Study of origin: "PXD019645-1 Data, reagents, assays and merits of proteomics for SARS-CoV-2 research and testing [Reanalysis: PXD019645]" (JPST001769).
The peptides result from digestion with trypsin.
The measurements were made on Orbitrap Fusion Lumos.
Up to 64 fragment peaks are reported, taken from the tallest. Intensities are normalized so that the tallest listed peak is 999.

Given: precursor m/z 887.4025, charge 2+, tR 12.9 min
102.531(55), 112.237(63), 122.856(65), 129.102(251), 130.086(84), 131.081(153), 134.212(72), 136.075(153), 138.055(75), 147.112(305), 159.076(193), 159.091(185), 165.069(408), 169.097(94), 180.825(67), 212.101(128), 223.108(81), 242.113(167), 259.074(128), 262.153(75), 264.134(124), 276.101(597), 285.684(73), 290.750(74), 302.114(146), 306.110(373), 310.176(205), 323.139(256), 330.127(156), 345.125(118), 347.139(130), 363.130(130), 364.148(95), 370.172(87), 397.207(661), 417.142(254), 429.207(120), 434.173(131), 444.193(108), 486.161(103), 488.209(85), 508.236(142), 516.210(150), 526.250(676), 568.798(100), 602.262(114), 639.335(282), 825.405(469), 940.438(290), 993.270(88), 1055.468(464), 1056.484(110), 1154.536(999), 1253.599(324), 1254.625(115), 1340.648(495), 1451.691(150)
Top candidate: SAM(ox)QSVVDDWIESYK (99%)
Modified residues: oxidation on M3
Share of listed intensity explained: 75%
Bond coverage: 13 of 14
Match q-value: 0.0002
Order not shown by the fragments: S1-A2
Assigned peaks:
- y9, 1154.536
- y4, 526.250
- y3, 397.207
- int M(ox)Q, 276.101
- y11, 1340.648
- y6, 825.405
- y8, 1055.468
- b3, 306.110
- y10, 1253.599
- y1, 147.112
- y7, 940.438
- y5, 639.335
- b4-NH3, 417.142
- y1-H2O, 129.102
- y2, 310.176
- b2, 159.076
- imm W, 159.091
- b3-CH4SO, 242.113
- int VDD, 330.127
- imm Y, 136.075
- a2, 131.081
- int VDDW, 516.210
- int DW, 302.114
- y4-H2O, 508.236
- b4, 434.173
- int M(ox)QS, 363.130
- int AM(ox)Q, 347.139
- int M(ox)QS-H2O, 345.125
- b6-H2O, 602.262
- b4-CH4SO, 370.172
- y1-NH3, 130.086